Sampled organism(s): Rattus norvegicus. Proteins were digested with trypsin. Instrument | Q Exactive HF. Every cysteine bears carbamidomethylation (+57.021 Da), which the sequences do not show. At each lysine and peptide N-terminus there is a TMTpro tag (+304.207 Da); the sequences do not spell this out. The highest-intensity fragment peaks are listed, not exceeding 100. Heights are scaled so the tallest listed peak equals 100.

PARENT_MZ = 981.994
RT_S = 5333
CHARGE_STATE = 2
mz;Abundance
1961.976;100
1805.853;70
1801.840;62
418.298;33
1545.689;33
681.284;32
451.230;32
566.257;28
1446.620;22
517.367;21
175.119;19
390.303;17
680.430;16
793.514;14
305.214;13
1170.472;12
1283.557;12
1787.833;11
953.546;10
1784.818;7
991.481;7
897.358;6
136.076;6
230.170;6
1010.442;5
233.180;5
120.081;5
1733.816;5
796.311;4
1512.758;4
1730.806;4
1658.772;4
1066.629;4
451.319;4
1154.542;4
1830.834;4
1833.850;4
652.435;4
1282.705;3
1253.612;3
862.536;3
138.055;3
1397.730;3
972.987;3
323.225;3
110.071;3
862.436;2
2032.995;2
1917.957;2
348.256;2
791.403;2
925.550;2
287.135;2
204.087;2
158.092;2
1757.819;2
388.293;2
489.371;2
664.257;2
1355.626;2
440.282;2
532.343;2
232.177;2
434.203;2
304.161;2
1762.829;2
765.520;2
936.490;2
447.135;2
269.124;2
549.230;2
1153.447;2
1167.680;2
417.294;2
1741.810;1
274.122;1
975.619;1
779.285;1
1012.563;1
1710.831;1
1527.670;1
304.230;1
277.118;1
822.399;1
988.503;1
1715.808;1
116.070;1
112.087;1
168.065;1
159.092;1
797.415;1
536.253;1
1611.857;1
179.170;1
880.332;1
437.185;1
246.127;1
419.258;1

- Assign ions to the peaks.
  175.119 = y1; 304.161 = y2; 451.230 = y3; 566.257 = y4; 681.284 = y5; 796.311 = y6; 897.358 = y7; 1010.442 = y8; 1170.472 = y9; 1283.557 = y10; 1446.620 = y11; 1545.689 = y12; 418.298 = b1; 517.367 = b2; 680.430 = b3; 793.514 = b4; 953.546 = b5; 1066.629 = b6; 1167.680 = b7; 1282.705 = b8; 1397.730 = b9; 1512.758 = b10; 158.092 = y1-NH3; 287.135 = y2-NH3; 434.203 = y3-NH3; 549.230 = y4-NH3; 664.257 = y5-NH3; 779.285 = y6-NH3; 880.332 = y7-NH3; 1153.447 = y9-NH3; 1527.670 = y12-H2O; 390.303 = a1; 489.371 = a2; 652.435 = a3; 765.520 = a4; 925.550 = a5; 972.987 = precursor-H2O^2+; 246.127 = int. LC-CO; 274.122 = int. LC; 277.118 = int. FE; 437.185 = int. YLC; 447.135 = int. TDDD; 536.253 = int. VYLC; 112.087 = imm. R-NH3; 120.081 = imm. F; 136.076 = imm. Y; 305.214 = intact tag

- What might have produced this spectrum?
  IVYLCITDDDFER (confident, 99%)

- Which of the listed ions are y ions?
  y1, y2, y3, y4, y5, y6, y7, y8, y9, y10, y11 and y12.

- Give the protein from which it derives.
  Vesicle-associated membrane protein 7 (Vamp7, Q9JHW5), residues 60 to 72 (shared; other genes: 1).

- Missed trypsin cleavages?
  Zero.